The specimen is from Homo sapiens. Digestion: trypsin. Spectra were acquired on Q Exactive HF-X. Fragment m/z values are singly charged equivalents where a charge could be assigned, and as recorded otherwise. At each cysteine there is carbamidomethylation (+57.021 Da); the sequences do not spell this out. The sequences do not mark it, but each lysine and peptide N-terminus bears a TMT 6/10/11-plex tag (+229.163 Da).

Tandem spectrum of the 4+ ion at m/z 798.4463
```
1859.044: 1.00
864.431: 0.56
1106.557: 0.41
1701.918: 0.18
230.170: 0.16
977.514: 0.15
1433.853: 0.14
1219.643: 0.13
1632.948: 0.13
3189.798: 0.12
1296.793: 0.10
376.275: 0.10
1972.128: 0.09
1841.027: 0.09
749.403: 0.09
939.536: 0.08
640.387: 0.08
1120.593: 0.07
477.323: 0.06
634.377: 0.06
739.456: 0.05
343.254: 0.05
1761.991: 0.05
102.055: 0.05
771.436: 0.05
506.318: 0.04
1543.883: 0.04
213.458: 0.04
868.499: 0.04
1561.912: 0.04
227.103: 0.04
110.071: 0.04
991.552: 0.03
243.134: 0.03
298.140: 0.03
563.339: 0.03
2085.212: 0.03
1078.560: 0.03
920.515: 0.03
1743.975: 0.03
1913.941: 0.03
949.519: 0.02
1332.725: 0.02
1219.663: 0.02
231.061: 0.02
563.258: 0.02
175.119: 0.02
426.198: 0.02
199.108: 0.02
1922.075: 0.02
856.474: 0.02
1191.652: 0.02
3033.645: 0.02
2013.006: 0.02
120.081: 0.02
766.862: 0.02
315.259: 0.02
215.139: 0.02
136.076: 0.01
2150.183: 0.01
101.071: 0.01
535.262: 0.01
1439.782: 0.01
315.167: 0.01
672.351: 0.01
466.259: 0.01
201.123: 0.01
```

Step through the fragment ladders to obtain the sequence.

Converting the precursor at m/z 798.4463 (4+) to neutral mass gives 3189.756 Da.

With water plus a proton (19.018) as the starting point, the y ladder from the C-terminus reads:
y1 376.275: +357.257 = K(+229.16)
y2 477.323: +101.048 = T
y3 640.387: +163.064 = Y
y4 739.456: +99.069 = V
y5 868.499: +129.043 = E
y6 939.536: +71.037 = A
y7 1296.793: +357.257 = K(+229.16)
y8 1433.853: +137.060 = H
y9 1561.912: +128.059 = Q
y10 1632.948: +71.036 = A
y11 1761.991: +129.043 = E
y12 1859.044: +97.053 = P
y13 1972.128: +113.084 = L/I
y14 2085.212: +113.084 = L/I
The gap from the last y ion to the whole peptide (MH+) is 1105.55, which corresponds to an unresolved gap

b series from the N-terminal end, starting value H+ (1.007):
b1 343.254: +342.247 = L/I with the terminal +229.16
b2 506.318: +163.064 = Y
b3 563.339: +57.021 = G
b4 634.377: +71.038 = A
b5 749.403: +115.026 = D
b6 864.431: +115.028 = D
b7 977.514: +113.083 = L/I
b8 1106.557: +129.043 = E
b9 1219.643: +113.086 = L/I
b10 1332.725: +113.082 = L/I

The spectrum matches IYGADDIELLPEAQHKAEVYTK, whose calculated mass is 3189.753 Da. Note that the steps do not separate L from I.

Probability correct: 99%
Ions assigned:
mz,ion
101.071,imm. Q
102.055,imm. E
110.071,imm. H
136.076,imm. Y
199.108,int. PE-CO
215.139,int. IE-CO
227.103,int. PE
230.170,intact tag
231.061,int. DD
243.134,int. IE
298.140,int. PEA
315.259,a1
343.254,b1
376.275,y1
426.198,int. PEAQ
477.323,y2
506.318,b2
563.258,int. PEAQH
563.339,b3
634.377,b4
640.387,y3
739.456,y4
749.403,b5
864.431,b6
868.499,y5
920.515,int. PEAQHK
939.536,y6
949.519,a7
977.514,b7
1078.560,a8
1106.557,b8
1191.652,a9
1219.643,b9
1296.793,y7
1332.725,b10
1433.853,y8
1561.912,y9
1632.948,y10
1743.975,y11-H2O
1761.991,y11
1841.027,y12-H2O
1859.044,y12
1972.128,y13
2085.212,y14